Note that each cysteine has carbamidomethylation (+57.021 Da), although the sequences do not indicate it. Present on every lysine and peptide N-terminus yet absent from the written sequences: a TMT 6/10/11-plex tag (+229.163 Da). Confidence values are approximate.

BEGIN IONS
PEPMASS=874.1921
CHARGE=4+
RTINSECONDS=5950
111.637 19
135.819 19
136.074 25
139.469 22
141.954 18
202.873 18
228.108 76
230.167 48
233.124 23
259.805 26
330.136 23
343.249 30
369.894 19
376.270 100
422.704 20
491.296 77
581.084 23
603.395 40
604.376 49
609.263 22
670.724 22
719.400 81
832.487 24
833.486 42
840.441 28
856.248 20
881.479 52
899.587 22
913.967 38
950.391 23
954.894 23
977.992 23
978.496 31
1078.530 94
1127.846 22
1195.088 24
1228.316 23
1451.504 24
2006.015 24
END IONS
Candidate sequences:
1. ILFYDSEQDKEQSNPYM(ox)VLDIDK - high, 90%
Mods: oxidation on M17
Formula: C148[13C]12H248N31[15N]3O50S
Monoisotopic mass: 3492.7943 Da
Error: -15.7 ppm
Share of listed intensity explained: 57%
Backbone bonds with an ion: 11 of 22
From protein: Rho-associated protein kinase 2 (Rock2, P70336)
Position in protein: 1182-1204
Taxon: Mus musculus
Order taken from the database: L2-F3, Y4-D5, S6-E11, S13-N14, P15-V18
Explained peaks:
ion	m/z
y1	376.27
y2	491.30
y3	604.38
y4	719.40
y5	832.49
b1	343.25
b3	603.40
b5	881.48
b11++	913.97
b12++	977.99
b14++	1078.53
b10-H2O++	840.44
internal-QSN	330.14
imm Y	136.07
cleaved tag	230.17
b12++ 13C	978.50

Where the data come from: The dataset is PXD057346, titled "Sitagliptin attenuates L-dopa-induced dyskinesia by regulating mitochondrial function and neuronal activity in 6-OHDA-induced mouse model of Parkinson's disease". The origin of the sample is Mus musculus. Conditions of this sample: run type: fraction series; material: striatum; mixed conditions: vehicle + L-dopa and sitagliptin + L-dopa; fraction: fraction 05. The protein sample was treated with trypsin for digestion. Spectra were acquired by HCD fragmentation; the instrument was Orbitrap Exploris 240.